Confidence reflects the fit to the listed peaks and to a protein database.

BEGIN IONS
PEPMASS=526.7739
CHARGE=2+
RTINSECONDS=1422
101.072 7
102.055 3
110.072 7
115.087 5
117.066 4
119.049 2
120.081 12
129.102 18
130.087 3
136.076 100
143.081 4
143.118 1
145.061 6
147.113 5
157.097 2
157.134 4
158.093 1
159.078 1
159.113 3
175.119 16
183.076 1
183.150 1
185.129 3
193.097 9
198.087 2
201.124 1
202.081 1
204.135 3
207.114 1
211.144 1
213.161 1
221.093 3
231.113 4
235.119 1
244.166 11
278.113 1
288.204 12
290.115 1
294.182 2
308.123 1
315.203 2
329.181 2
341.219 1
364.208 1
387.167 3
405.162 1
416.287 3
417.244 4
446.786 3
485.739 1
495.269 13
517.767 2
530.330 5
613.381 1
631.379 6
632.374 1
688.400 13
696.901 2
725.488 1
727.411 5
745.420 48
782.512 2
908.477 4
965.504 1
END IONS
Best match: SGYAEKELR
Conf.: tentative
Runners-up: SGAYEKELR (doubtful)
Neutral mass: 1051.533 Da
Peak labels, assuming the first: 175.119 -> y1+ | 288.204 -> y2+ | 417.244 -> y3+ | 745.420 -> y6+ | 908.477 -> y7+ | 965.504 -> y8+ | 145.061 -> b2+ | 308.123 -> b3+ | 158.093 -> y1-NH3+ | 329.181 -> y5-NH3++ | 727.411 -> y6-H2O+ | 364.208 -> y6-H2O++ | 290.115 -> b3-H2O+ | 117.066 -> a2+ | 517.767 -> precursor-H2O++ | 193.097 -> internal GY-CO | 221.093 -> internal GY | 102.055 -> immonium E | 136.076 -> immonium Y

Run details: The peptides come from proteins digested with trypsin. Spectra from Q Exactive, fragmentation method HCD.